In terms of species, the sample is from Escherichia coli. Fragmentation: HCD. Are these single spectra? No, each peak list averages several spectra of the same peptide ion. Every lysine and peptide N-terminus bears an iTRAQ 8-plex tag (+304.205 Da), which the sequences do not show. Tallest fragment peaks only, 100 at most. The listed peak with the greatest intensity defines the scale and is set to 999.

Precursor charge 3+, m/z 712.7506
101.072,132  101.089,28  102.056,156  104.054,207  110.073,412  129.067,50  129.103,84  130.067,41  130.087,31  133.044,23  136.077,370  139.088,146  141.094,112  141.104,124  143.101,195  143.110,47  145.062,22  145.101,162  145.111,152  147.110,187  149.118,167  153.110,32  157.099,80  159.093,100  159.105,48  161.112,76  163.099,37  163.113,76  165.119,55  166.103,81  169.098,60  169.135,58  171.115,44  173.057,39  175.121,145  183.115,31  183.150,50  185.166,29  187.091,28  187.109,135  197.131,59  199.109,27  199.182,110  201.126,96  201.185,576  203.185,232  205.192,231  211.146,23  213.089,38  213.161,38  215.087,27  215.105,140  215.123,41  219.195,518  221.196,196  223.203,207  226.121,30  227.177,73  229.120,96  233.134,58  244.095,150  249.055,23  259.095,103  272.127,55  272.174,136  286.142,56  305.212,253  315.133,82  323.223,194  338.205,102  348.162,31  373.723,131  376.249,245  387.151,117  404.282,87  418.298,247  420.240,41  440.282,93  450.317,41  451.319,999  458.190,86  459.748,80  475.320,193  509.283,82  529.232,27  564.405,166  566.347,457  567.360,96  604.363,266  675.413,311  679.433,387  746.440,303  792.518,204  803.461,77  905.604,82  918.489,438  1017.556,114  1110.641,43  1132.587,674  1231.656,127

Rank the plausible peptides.
AVEAAGDVDVLLLDK (confidence 99%)

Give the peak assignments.
y1+ at 451.319; y2+ at 566.347; y3+ at 679.433; y4+ at 792.518; y5+ at 905.604; b1+ at 376.249; b2+ at 475.320; b3+ at 604.363; b5+ at 746.440; b6+ at 803.461; b7+ at 918.489; b8+ at 1017.556; b9+ at 1132.587; b10+ at 1231.656; int. AGD at 244.095; int. EAA at 272.127; int. AAGD at 315.133; int. GDVD at 387.151; imm. E at 102.056; intact tag at 305.212; y2+ M+1 at 567.360